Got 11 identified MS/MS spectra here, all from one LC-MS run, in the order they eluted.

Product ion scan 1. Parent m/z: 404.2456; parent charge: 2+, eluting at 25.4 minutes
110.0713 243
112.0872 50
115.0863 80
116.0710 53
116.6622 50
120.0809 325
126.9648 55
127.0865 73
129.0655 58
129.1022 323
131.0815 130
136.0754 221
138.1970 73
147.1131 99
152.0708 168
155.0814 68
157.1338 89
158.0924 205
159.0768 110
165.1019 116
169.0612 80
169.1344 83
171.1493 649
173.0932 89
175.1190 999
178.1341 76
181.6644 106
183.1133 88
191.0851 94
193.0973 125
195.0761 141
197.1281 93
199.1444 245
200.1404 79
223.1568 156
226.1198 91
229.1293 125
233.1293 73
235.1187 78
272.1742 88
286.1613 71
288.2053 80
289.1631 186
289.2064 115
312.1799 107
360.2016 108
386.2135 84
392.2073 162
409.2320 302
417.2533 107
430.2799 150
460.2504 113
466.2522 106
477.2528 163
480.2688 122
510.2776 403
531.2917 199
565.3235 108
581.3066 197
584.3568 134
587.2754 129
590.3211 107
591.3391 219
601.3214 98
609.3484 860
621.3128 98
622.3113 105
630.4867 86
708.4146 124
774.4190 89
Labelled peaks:
  175.1190 y1
  312.1799 y2
  409.2320 y3
  510.2776 y4
  609.3484 y5
  708.4146 y6
  199.1444 b2
  158.0924 y1-NH3
  392.2073 y3-NH3
  591.3391 y5-H2O
  171.1493 a2
  235.1187 int. PH
  110.0713 imm H
  112.0872 imm R-NH3
Likeliest peptide: VVVTPHR
Conf.: very high, 99%
Chemical formula: C36H62N12O9
Error: +0.5 ppm
Precursor neutral mass: 806.477 Da

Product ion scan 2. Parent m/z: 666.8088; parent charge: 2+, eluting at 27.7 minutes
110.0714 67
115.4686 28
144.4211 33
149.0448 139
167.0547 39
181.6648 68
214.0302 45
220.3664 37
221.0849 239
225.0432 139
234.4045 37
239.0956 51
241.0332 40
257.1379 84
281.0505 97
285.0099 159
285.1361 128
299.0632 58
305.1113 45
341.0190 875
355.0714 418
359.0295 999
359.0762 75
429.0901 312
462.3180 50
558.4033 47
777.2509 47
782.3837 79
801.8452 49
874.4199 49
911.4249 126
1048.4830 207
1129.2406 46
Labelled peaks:
  782.3837 y8
  911.4249 y9
  1048.4830 y10
  285.1361 b2
  257.1379 a2
  110.0714 imm H
Likeliest peptide: HFHEAGYTSAGR
Conf.: high, 90%
Chemical formula: C58H81N19O18
Error: +1.8 ppm
Precursor neutral mass: 1331.603 Da

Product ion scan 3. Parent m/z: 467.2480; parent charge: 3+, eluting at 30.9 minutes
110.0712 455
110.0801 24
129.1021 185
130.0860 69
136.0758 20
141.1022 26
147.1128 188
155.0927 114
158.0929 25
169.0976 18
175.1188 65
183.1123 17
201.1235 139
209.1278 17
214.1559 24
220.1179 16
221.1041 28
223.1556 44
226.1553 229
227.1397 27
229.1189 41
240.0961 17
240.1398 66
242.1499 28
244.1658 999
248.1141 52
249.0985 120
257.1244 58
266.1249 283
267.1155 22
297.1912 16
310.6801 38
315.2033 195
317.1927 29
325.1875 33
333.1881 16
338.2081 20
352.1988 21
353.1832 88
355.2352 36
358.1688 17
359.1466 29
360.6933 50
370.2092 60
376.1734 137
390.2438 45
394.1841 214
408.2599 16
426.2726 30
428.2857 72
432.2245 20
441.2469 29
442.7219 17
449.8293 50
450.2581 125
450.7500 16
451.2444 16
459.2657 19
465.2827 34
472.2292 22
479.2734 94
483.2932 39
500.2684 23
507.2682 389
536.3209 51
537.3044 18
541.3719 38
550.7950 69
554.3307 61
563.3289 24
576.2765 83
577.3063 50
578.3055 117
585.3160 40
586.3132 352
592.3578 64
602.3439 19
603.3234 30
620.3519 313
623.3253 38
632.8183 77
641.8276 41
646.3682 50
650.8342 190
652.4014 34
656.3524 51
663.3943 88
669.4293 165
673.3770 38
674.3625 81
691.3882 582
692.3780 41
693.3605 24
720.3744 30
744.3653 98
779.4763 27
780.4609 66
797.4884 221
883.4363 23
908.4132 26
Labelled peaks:
  175.1188 y1
  333.1881 y3
  744.3653 y7
  550.7950 y10++
  586.3132 y11++
  650.8342 y12++
  229.1189 b2
  500.2684 b5
  158.0929 y1-NH3
  883.4363 y8-NH3
  577.3063 y11-H2O++
  641.8276 y12-H2O++
  201.1235 a2
Likeliest peptide: VEATVRPENAASR
Conf.: high, 90%
Chemical formula: C57H98N20O21
Error: +0.4 ppm
Precursor neutral mass: 1398.722 Da
Looks chimeric with: HQQILAPK (2+), giving y1 147.1128, y2 244.1658, b2 266.1249, y3 315.2033, b3 394.1841, y4 428.2857, b4 507.2682, y5 541.3719, b5 620.3519, y6 669.4293, b6 691.3882, y7 797.4884

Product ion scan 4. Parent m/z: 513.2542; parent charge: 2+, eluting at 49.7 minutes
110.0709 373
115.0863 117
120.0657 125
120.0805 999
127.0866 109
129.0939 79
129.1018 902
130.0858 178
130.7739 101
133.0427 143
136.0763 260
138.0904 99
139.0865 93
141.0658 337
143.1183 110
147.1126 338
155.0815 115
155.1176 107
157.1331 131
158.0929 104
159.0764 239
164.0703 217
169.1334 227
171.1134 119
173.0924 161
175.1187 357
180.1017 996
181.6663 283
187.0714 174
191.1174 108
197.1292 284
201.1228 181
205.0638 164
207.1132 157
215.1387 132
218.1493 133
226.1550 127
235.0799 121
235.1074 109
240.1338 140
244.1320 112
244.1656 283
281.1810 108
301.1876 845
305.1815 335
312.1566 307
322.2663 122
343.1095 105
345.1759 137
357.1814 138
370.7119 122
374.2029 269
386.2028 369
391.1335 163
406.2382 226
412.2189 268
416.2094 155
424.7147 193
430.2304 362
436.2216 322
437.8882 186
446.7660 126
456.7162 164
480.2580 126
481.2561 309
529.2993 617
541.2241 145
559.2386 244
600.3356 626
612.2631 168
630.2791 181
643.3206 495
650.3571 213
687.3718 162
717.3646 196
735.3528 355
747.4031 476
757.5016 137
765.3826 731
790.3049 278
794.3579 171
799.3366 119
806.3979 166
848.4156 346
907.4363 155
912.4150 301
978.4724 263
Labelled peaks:
  147.1126 y1
  218.1493 y2
  305.1815 y3
  436.2216 y4
  650.3571 y6
  765.3826 y7
  912.4150 y8
  456.7162 y8++
  129.1018 y1-H2O
  130.0858 y1-NH3
  201.1228 y2-NH3
  848.4156 y8-CH4SO
  424.7147 y8-CH4SO++
  197.1292 b2-CH4SO
  312.1566 b3-CH4SO
  481.2561 precursor-CH4SO++
Likeliest peptide: LM[+15.9949]DTIMSAK
Conf.: high, 90%
Chemical formula: C42H76N10O15S2
Error: +0.5 ppm
Precursor neutral mass: 1024.494 Da

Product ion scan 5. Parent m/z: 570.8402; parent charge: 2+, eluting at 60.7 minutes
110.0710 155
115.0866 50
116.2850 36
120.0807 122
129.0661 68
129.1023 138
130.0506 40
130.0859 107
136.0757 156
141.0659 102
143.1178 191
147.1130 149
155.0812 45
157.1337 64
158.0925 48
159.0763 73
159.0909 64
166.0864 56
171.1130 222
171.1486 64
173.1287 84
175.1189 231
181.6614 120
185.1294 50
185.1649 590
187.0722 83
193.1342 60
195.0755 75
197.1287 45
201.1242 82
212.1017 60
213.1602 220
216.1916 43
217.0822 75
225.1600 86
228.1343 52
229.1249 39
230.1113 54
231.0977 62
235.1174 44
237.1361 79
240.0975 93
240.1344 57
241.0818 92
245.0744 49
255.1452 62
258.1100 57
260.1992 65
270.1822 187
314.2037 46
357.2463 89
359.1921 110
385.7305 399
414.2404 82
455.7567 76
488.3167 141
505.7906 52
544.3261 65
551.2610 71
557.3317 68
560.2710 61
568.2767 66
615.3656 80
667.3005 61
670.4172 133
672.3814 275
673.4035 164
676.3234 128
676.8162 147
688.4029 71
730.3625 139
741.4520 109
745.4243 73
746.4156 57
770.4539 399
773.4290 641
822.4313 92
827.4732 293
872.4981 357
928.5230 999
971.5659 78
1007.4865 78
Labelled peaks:
  175.1189 y1
  488.3167 y4
  673.4035 y6
  770.4539 y7
  385.7305 y7++
  827.4732 y8
  414.2404 y8++
  928.5230 y9
  213.1602 b2
  158.0925 y1-NH3
  455.7567 y9-H2O++
  505.7906 y10-NH3++
  185.1649 a2
  212.1017 int. GPG
Likeliest peptide: IVTGPGQVLTR
Conf.: very high, 99%
Chemical formula: C50H89N15O15
Error: -0.4 ppm
Precursor neutral mass: 1139.666 Da
Looks chimeric with: VAVVTGAAAGLGR (2+), giving b2 171.1130, b3 270.1822, y8 672.3814, y9 773.4290, y10 872.4981, y11 971.5659

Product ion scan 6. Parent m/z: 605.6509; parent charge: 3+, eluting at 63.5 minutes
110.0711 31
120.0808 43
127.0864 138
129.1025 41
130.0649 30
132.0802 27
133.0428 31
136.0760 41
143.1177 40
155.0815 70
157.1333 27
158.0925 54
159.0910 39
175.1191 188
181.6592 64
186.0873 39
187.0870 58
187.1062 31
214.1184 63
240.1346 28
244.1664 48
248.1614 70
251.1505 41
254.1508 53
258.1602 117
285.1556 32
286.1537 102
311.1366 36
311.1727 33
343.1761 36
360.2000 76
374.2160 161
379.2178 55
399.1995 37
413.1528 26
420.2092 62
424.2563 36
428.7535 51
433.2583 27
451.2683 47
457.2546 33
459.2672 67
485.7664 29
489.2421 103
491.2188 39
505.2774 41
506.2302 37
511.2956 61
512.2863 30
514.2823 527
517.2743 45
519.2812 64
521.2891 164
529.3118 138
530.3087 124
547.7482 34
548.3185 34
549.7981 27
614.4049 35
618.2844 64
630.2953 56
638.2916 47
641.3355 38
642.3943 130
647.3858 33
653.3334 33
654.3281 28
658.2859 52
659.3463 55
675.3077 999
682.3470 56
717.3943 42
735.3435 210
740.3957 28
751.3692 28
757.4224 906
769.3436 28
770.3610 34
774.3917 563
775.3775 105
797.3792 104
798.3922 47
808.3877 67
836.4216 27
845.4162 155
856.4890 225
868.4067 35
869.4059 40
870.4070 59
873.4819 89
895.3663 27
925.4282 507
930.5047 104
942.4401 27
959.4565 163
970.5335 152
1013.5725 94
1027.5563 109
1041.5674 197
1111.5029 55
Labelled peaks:
  175.1191 y1
  374.2160 y3
  489.2421 y4
  618.2844 y5
  675.3077 y6
  845.4162 y8
  959.4565 y9
  529.3118 b5
  642.3943 b6
  757.4224 b7
  379.2178 b7++
  856.4890 b8
  428.7535 b8++
  970.5335 b9
  485.7664 b9++
  1041.5674 b10
  521.2891 b10++
  158.0925 y1-NH3
  286.1537 y2-NH3
  658.2859 y6-NH3
  511.2956 b5-H2O
  512.2863 b5-NH3
  740.3957 b7-NH3
  1013.5725 a10
  186.0873 int. NA
  214.1184 int. VN
  285.1556 int. VNA
Likeliest peptide: RALSTLDVNAVGEDAQR
Conf.: very high, 99%
Chemical formula: C74H127N25O28
Error: +1.4 ppm
Precursor neutral mass: 1813.931 Da
Looks chimeric with: VWGADYVGDTK (2+), giving y2 248.1614, b3 343.1761, y4 420.2092, y5 519.2812, y6 682.3470, y8 868.4067, y9 925.4282, y10 1111.5029

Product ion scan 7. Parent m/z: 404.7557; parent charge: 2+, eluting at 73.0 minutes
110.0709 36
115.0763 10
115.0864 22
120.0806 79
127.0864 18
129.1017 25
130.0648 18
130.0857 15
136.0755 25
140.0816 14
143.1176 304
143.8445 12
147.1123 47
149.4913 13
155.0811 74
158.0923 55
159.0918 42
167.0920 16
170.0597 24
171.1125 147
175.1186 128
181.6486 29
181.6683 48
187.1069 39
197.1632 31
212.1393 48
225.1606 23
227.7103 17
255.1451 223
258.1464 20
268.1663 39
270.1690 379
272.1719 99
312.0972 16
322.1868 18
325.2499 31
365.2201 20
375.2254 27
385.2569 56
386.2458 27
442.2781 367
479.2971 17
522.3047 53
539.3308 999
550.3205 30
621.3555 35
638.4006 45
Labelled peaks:
  175.1186 y1
  272.1719 y2
  385.2569 y3
  442.2781 y4
  539.3308 y5
  270.1690 y5++
  638.4006 y6
  171.1125 b2
  158.0923 y1-NH3
  255.1451 y2-NH3
  522.3047 y5-NH3
  143.1176 a2
  127.0864 int. PG-CO
  155.0811 int. PG
  268.1663 int. PGL
  365.2201 int. PGLP
Likeliest peptide: GLVPGLPR
Conf.: very high, 99%
Chemical formula: C37H65N11O9
Error: +0.2 ppm
Precursor neutral mass: 807.497 Da

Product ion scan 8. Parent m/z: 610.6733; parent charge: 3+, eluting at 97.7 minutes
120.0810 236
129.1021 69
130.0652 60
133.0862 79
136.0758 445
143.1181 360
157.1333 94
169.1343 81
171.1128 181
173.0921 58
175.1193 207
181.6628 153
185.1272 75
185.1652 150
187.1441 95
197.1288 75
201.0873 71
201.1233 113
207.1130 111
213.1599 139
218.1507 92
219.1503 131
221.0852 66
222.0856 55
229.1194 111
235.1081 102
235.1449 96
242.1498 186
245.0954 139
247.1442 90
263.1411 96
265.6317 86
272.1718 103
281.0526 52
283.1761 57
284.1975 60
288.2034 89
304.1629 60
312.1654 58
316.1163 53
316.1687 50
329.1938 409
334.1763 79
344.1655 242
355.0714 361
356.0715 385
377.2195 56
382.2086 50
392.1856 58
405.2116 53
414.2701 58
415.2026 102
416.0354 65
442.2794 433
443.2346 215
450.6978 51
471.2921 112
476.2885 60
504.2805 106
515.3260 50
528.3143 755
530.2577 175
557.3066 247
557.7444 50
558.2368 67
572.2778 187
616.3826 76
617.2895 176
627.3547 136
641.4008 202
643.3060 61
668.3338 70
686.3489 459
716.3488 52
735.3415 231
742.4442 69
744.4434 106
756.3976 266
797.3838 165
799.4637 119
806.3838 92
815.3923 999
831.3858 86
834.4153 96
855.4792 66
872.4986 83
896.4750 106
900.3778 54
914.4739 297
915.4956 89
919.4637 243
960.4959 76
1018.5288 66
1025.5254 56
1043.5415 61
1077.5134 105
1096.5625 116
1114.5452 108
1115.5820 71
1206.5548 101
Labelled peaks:
  218.1507 y2
  414.2701 y4
  471.2921 y5
  528.3143 y6
  641.4008 y7
  742.4442 y8
  799.4637 y9
  1043.5415 y11
  171.1128 b2
  242.1498 b3
  405.2116 b4
  504.2805 b5
  129.1021 y1-H2O
  201.1233 y2-NH3
  896.4750 y10-H2O
  1025.5254 y11-H2O
  1096.5625 y12-H2O
  143.1181 a2
  377.2195 a4
  476.2885 a5
  284.1975 int. LVA
  316.1163 int. AED
  334.1763 int. AYV
  136.0758 imm Y
Likeliest peptide: GLAYVLVAEDGTLGGPVAK
Conf.: very high, 99%
Chemical formula: C83H136N20O26
Error: +2.5 ppm
Precursor neutral mass: 1828.998 Da
Looks chimeric with: IAPM[+15.9949]VVEYVEEDIGPR (3+), giving y1 175.1193, b2 185.1272, y2 272.1718, y3 329.1938, y4 442.2794, y5 557.3066, b6 627.3547, y6 686.3489, b7 756.3976, y7 815.3923, b8 919.4637, b9 1018.5288, y9 1077.5134, y10 1206.5548

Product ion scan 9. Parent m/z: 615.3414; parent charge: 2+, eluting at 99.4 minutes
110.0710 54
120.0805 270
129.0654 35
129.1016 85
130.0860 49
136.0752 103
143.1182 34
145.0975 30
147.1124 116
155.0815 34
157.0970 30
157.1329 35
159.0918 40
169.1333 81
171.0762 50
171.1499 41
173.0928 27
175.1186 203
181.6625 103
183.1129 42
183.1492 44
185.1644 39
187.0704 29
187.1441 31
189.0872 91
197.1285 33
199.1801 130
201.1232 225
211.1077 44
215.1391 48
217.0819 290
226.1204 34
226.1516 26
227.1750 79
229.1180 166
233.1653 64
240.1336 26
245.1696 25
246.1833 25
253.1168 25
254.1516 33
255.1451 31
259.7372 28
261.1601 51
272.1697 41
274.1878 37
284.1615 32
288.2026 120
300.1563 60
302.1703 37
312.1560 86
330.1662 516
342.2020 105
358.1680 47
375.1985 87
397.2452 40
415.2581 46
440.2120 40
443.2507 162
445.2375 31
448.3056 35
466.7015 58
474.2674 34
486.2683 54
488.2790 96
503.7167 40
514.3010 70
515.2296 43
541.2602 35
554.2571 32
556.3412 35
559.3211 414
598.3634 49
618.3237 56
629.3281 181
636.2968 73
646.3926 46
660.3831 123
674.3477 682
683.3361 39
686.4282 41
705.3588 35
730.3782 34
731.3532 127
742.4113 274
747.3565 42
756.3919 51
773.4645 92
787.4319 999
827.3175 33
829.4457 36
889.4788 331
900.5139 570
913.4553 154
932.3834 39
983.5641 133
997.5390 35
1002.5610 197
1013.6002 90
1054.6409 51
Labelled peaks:
  175.1186 y1
  375.1985 y3
  488.2790 y4
  559.3211 y5
  674.3477 y6
  787.4319 y7
  900.5139 y8
  1013.6002 y9
  217.0819 b2
  330.1662 b3
  443.2507 b4
  312.1560 b3-H2O
  189.0872 a2
  302.1703 a3
  415.2581 a4
  187.0704 int. DA
  199.1801 int. LL-CO
  227.1750 int. LL
  300.1563 int. LDA
Likeliest peptide: TDLLLDALAER
Conf.: very high, 99%
Chemical formula: C53H92N14O19
Error: +1.6 ppm
Precursor neutral mass: 1228.668 Da
Looks chimeric with: EVIFLDELPR (2+), giving b2 229.1180, y2 272.1697, b3 342.2020, y4 514.3010, y5 629.3281, y6 742.4113, y7 889.4788, y8 1002.5610

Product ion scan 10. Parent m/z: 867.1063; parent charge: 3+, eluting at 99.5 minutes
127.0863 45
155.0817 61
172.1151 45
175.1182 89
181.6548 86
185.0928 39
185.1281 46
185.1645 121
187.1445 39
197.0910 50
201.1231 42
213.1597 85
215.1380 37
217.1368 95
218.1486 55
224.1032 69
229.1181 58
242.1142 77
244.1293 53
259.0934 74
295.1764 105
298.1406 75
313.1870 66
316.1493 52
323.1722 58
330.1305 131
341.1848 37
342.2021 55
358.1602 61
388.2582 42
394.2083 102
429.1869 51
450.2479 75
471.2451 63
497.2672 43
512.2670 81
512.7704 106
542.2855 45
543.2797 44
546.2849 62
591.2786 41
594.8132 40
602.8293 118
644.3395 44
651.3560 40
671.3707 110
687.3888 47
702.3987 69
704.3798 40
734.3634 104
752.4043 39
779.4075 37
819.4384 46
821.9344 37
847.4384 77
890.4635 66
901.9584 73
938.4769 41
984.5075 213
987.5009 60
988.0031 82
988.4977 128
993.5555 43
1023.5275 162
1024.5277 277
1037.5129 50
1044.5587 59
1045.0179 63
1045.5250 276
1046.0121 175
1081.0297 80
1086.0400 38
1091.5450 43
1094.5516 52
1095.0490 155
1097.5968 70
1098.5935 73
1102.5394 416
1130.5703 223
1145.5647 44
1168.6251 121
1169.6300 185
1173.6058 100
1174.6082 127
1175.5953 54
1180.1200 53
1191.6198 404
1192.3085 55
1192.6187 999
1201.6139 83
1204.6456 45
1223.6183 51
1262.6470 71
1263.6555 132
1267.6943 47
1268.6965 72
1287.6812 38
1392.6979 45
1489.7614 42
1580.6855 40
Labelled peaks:
  175.1182 y1
  734.3634 y6
  847.4384 y7
  984.5075 y8
  1097.5968 y9
  1168.6251 y10
  1267.6943 y11
  987.5009 y18++
  1045.0179 y19++
  1094.5516 y20++
  155.0817 b2
  242.1142 b3
  341.1848 b4
  1086.0400 y20-NH3++
  1262.6470 y24-H2O++
  224.1032 b3-H2O
  323.1722 b4-H2O
  394.2083 b5-H2O
  127.0863 a2
  313.1870 a4
  988.0031 y18++ M+1
  988.4977 y18++ M+2
  1098.5935 y9 M+1
  1268.6965 y11 M+1
Likeliest peptide: GPSVAVDTAC[+57.0215]SSSLVAIHLAC[+57.0215]QSLR
Conf.: very high, 99%
Chemical formula: C108H183N33O37S2
Error: +2.9 ppm
Precursor neutral mass: 2598.297 Da
Looks chimeric with: LVEEAPAPFLTDFQR (2+), giving b2 213.1597, b3 342.2021, y3 450.2479, b4 471.2451, b5 542.2855, y6 779.4075, y8 1023.5275, y10 1191.6198

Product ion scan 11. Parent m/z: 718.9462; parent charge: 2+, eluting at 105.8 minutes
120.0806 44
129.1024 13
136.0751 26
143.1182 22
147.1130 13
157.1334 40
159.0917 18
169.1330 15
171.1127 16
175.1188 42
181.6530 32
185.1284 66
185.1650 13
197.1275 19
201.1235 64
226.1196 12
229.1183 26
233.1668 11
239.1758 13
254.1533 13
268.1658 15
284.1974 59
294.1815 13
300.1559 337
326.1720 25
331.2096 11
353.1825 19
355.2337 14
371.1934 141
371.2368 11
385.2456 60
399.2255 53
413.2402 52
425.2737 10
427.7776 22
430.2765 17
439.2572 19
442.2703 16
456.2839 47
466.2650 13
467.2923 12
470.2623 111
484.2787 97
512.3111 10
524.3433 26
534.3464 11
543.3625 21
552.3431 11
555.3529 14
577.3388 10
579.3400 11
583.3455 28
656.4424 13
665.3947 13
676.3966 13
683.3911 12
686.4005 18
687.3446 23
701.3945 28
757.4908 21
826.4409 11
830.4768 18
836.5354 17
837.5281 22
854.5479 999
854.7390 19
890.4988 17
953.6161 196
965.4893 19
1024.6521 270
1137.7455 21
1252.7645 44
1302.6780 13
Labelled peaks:
  175.1188 y1
  331.2096 y3
  430.2765 y4
  543.3625 y5
  656.4424 y6
  757.4908 y7
  854.5479 y8
  427.7776 y8++
  953.6161 y9
  1024.6521 y10
  1137.7455 y11
  1252.7645 y12
  185.1284 b2
  300.1559 b3
  413.2402 b4
  484.2787 b5
  583.3455 b6
  836.5354 y8-H2O
  837.5281 y8-NH3
  466.2650 b5-H2O
  157.1334 a2
  385.2456 a4
  456.2839 a5
  555.3529 a6
  143.1182 int. AV-CO
  169.1330 int. VP-CO
  171.1127 int. AV
  197.1275 int. VP
  201.1235 int. DI-CO
  229.1183 int. DI
  268.1658 int. AVP
  284.1974 int. IAV
  371.1934 int. ADIA
  399.2255 int. DIAV
  425.2737 int. PTLL
  524.3433 int. PTLLV
Likeliest peptide: LADIAVPTLLVVGR
Conf.: very high, 99%
Chemical formula: C66H117N17O18
Error: +1.1 ppm
Precursor neutral mass: 1435.878 Da

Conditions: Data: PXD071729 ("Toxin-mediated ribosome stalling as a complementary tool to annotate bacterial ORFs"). Organism of origin: Mycobacterium tuberculosis H37Rv. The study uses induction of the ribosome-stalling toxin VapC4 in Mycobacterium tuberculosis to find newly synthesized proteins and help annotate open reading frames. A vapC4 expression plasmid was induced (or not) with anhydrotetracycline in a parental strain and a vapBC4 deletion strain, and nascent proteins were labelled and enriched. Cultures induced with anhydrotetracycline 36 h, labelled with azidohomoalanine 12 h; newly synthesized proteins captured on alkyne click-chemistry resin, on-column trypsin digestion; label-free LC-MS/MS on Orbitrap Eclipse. The proteins underwent trypsin digestion. Tandem mass spectra were obtained on Orbitrap Eclipse.